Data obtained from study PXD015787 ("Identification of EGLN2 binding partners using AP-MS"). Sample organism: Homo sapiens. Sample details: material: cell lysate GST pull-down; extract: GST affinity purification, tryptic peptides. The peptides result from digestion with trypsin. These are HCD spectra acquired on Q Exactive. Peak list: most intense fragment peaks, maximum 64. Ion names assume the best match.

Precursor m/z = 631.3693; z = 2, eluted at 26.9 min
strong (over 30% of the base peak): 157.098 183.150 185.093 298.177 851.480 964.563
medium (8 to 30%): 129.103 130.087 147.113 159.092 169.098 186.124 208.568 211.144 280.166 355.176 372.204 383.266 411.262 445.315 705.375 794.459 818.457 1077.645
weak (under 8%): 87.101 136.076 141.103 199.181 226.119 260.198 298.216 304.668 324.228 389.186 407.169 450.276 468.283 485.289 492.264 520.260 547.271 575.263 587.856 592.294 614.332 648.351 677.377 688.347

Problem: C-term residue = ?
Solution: K, that is, lysine.

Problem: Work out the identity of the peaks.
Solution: 147.11 -> y(1) +K; 260.20 -> y(2) +I; 445.32 -> y(3) +K[Carbamidomethyl]; 794.46 -> y(5) +YW; 851.48 -> y(6) +G; 964.56 -> y(7) +L; 1077.65 -> y(8) +I; 587.86 -> y(9)^2 +P; 185.09 -> b(2) +SP; 298.18 -> b(3) +I; 411.26 -> b(4) +L; 468.28 -> b(5) +G; 129.10 -> y(1)-H2O; 130.09 -> y(1)-NH3; 280.17 -> b(3)-H2O; 450.28 -> b(5)-H2O; 157.10 -> a(2); 383.27 -> a(4); 183.15 -> internal-PI-CO; 211.14 -> internal-PI; 324.23 -> internal-PIL; 372.20 -> internal-WK[Carbamidomethyl]; 485.29 -> internal-WK[Carbamidomethyl]I; 520.26 -> internal-LGYW; 592.29 -> internal-GYWK[Carbamidomethyl]; 648.35 -> internal-YWK[Carbamidomethyl]I; 136.08 -> Imm-Y; 159.09 -> Imm-W

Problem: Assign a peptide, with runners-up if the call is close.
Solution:
  SPILGYWK[Carbamidomethyl]IK	probable

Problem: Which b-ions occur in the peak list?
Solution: b2, b3, b4 and b5.

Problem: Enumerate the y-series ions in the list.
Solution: y1, y2, y3, y5, y6, y7, y8 and y9.

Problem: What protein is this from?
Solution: Glutathione S-transferase class-mu 26 kDa isozyme (P08515, Schistosoma japonicum), residues 2 to 11.